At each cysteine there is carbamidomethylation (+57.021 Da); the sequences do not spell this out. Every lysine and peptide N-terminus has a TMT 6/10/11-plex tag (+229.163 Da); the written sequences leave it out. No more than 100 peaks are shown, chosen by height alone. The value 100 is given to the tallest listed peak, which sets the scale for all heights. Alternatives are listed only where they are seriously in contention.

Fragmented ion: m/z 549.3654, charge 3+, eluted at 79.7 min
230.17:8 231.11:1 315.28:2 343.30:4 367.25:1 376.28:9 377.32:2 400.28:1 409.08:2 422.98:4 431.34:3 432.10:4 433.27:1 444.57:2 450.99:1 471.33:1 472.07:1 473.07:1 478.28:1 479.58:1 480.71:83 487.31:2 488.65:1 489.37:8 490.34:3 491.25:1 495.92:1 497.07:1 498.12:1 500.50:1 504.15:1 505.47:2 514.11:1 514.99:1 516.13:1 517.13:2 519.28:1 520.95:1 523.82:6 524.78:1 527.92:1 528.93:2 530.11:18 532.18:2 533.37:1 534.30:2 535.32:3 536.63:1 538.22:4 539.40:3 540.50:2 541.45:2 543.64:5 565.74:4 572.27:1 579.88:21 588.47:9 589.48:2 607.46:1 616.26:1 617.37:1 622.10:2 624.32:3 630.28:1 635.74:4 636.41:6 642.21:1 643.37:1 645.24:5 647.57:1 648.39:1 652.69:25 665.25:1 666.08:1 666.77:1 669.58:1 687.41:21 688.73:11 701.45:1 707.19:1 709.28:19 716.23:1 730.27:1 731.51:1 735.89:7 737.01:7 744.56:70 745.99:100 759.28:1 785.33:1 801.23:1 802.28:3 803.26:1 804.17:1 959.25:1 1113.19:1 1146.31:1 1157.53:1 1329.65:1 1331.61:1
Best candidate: LGSKDVVIK [firm]
Formula: C67[13C]12H139N14[15N]3O19; Monoisotopic mass: 1645.0747 Da; Share of listed intensity explained: 34%; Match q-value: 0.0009; Neutral mass: 1645.074 Da; Residues whose order the peaks leave open: G2-K4
Assignments: 315.28 is a1, 343.30 is b1, 376.28 is y1, 377.32 is y1 isotope, 422.98 is b4 2+, 480.71 is b5 2+, 489.37 is y2, 490.34 is y2 isotope, 530.11 is b6 2+, 588.47 is y3, 589.48 is y3 isotope, 652.69 is y8 2+, 687.41 is y4

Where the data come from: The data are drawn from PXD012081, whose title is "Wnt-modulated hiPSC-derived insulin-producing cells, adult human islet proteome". The sample derives from Homo sapiens. Sample conditions: run type: fraction series; material: hiPSC-derived pancreatic endocrine cells and adult pancreatic islets (mixed in TMT pool); extract: basic pH reversed-phase peptide fraction. Enzyme used for proteolysis: trypsin. Fragment spectra were generated by CID and measured on Orbitrap Fusion. MS2 resolution: low (0.5 m/z tolerance).